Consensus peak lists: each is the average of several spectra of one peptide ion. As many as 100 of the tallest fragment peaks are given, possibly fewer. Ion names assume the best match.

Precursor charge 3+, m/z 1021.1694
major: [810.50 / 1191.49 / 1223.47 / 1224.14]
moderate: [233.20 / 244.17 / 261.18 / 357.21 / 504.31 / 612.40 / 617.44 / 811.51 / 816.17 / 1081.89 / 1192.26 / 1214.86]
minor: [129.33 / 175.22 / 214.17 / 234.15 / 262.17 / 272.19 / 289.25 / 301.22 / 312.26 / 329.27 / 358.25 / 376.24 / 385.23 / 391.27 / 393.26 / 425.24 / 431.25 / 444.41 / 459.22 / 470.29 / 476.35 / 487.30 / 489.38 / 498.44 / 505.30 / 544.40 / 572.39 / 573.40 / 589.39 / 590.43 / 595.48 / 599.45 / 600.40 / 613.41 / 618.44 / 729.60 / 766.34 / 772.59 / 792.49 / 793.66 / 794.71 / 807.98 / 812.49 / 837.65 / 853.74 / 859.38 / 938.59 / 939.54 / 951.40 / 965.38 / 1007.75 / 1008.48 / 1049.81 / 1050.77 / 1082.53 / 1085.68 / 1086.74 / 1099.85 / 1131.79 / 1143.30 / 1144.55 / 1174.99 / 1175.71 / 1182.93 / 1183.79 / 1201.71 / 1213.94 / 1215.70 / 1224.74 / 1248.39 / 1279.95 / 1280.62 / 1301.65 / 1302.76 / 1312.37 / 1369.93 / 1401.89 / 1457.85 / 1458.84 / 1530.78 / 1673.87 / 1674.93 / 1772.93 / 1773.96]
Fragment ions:
175.22 → y1+
233.20 → a2+
261.18 → b2+
272.19 → y2-NH3+
289.25 → y2+
357.21 → y6++
376.24 → b3+
476.35 → a4+
487.30 → b4-NH3+
504.31 → b4+
505.30 → b4+ M+1
589.39 → a5+
600.40 → b5-NH3+
612.40 → y5+
613.41 → y5+ M+1
617.44 → b5+
618.44 → b5+ M+1
792.49 → y7-H2O+
810.50 → y7+
811.51 → y7+ M+1
816.17 → y22+++
837.65 → y15++
938.59 → y8+
939.54 → y8+ M+1
1081.89 → y19++
1085.68 → y9+
1086.74 → y9+ M+1
1214.86 → y10+ or y22-NH3++
1223.47 → y22++
1279.95 → y23++
1301.65 → y11+
1302.76 → y11+ M+1
1673.87 → y15+
1674.93 → y15+ M+1
1772.93 → y16+
1773.96 → y16+ M+1
Ranking:
1. FIDQLPSVM[Oxidation]NQVSEGVSEFKPTPPENR	99%
Modifications: oxidation on M9 | Formula: C134H209N35O45S | Calculated mass: 3060.4863 Da | Bonds covered: 15 of 26

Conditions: In terms of species, the sample is from Zea mays. Precursors were fragmented using HCD. Fragment tolerance: 0.5 m/z.